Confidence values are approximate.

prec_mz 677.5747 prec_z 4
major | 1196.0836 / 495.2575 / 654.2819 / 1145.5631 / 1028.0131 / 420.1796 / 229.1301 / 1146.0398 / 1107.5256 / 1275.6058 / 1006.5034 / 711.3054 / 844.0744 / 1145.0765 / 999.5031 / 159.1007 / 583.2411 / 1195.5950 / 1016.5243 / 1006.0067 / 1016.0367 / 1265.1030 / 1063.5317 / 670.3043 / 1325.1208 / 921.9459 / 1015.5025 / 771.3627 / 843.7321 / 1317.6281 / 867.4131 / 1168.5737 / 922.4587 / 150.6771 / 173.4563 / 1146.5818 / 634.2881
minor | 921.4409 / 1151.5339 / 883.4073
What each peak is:
670.3043,y_5
159.1007,z_1
420.1796,z_3
583.2411,z_4
654.2819,z_5
711.3054,z_6
634.2881,z_10^2
1107.5256,z_20^2
495.2575,c_4
867.4131,c_8
921.4409,c_17^2
999.5031,c_18^2
1028.0131,c_19^2
1063.5317,c_20^2
1145.0765,c_21^2
1195.5950,c_22^2
1275.6058,c_23^2
921.9459,c_17^2 iso1
Proposed peptide: YQVSDGSLTVTSVSREDRGAYTC[Carbamidomethyl]R
How sure: 0.90
Next best: none
Modifications: carbamidomethylation on C23 | Molecular formula: C111H179N35O42S | Calculated mass: 2706.2668 Da | Precursor error: +1.1 ppm | Matched intensity: 51% | Protein: Protein turtle homolog B (Igsf9b, E9PZ19) | Location: 186-209 | Taxon: Mus musculus

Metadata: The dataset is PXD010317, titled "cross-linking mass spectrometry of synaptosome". Sample origin: Mus musculus. Digestion of the proteins employed trypsin. Data were collected with ETD fragmentation on LTQ Orbitrap Elite.